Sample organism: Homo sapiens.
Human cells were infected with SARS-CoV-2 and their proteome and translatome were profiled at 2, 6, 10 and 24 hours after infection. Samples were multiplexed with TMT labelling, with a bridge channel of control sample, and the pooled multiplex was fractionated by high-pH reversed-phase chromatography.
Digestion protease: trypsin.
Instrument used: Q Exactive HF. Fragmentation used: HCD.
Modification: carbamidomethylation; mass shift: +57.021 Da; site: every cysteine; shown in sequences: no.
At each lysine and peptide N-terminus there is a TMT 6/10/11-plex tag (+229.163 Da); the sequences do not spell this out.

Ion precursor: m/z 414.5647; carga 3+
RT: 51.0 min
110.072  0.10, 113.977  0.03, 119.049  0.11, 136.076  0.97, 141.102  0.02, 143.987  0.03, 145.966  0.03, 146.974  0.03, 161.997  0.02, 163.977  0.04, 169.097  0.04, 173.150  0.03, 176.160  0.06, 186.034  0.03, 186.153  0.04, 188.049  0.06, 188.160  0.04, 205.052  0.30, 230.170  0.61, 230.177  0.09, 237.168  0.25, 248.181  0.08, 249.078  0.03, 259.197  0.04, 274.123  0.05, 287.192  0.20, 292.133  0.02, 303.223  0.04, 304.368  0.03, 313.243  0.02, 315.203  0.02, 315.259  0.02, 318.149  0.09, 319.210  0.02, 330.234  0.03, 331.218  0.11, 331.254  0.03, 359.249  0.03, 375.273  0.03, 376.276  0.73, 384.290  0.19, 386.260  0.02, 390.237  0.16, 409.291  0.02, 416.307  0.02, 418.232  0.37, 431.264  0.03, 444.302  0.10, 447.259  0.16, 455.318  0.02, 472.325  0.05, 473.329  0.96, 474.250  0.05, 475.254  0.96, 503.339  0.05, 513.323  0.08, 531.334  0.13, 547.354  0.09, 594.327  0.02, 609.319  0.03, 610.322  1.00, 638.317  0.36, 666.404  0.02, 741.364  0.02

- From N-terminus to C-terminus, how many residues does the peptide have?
  Its length is 7 residues.

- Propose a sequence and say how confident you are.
  * GMGYMPK (0.95)

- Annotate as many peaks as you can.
  136.076 (imm(Y)) | 230.170 (cleaved tag) | 237.168 (y2++) | 259.197 (a1+) | 287.192 (b1+) | 359.249 (y1-NH3+) | 376.276 (y1+) | 390.237 (a2+) | 418.232 (b2+) | 447.259 (a3+) | 455.318 (y2-H2O+) | 473.329 (y2+) | 475.254 (b3+) | 610.322 (a4+) | 638.317 (b4+)

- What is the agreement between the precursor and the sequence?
  By calculation the m/z is 414.5644, which means an error of +0.7 ppm.

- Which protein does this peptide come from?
  Coronin-1C (CORO1C, Q9ULV4), residues 316 to 322; number of other genes with the same peptide: 1.

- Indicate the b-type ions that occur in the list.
  b1, b2, b3 and b4.

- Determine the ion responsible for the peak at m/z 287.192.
  That peak, m/z 287.192, is b1+: the first residue (G), charge 1+.